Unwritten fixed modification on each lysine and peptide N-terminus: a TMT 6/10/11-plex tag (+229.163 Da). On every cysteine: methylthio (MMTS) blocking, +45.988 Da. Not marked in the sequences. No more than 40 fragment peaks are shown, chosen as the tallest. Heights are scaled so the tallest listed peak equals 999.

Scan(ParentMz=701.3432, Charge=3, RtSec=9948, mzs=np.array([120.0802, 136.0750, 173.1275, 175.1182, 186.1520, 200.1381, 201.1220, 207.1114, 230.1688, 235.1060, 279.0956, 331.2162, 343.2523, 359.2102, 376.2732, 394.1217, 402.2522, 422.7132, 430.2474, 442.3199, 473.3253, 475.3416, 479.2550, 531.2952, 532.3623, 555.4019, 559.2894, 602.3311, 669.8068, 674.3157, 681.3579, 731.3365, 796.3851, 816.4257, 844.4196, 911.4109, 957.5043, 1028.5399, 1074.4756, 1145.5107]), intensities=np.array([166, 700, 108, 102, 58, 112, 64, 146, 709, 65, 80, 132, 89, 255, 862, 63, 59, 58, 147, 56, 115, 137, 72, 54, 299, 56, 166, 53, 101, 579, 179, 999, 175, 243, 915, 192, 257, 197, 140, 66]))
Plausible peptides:
#1 EAEDGIIAYDDCGVK (confidence 0.99)
Modifications: only the fixed ones
Error: -1.7 ppm
Share of listed intensity explained: 87%
Bonds covered: 14 of 14
Precursor neutral mass: 2101.008 Da
Order not fixed by the main ion series: none
Marked peaks:
136.0750	Imm-Y
207.1114	AY-CO internal
230.1688	whole tag
235.1060	AY internal
279.0956	YD internal
331.2162	a1
359.2102	b1
376.2732	y1
394.1217	YDD internal
402.2522	a2
430.2474	b2
475.3416	y2
531.2952	a3
532.3623	y3
559.2894	b3
674.3157	b4
681.3579	y4
731.3365	b5
796.3851	y5
816.4257	a6
844.4196	b6
911.4109	y6
957.5043	b7
1028.5399	b8
1074.4756	y7
1145.5107	y8

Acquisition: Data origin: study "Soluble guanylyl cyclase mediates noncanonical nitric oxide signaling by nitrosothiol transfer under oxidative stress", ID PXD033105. Species in the dataset: Mus musculus and Rattus norvegicus. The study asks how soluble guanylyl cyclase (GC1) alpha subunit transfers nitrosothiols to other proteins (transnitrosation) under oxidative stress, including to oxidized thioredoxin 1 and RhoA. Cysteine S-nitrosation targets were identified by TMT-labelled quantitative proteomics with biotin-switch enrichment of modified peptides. The peptides come from proteins digested with trypsin. Data acquired on Q Exactive HF.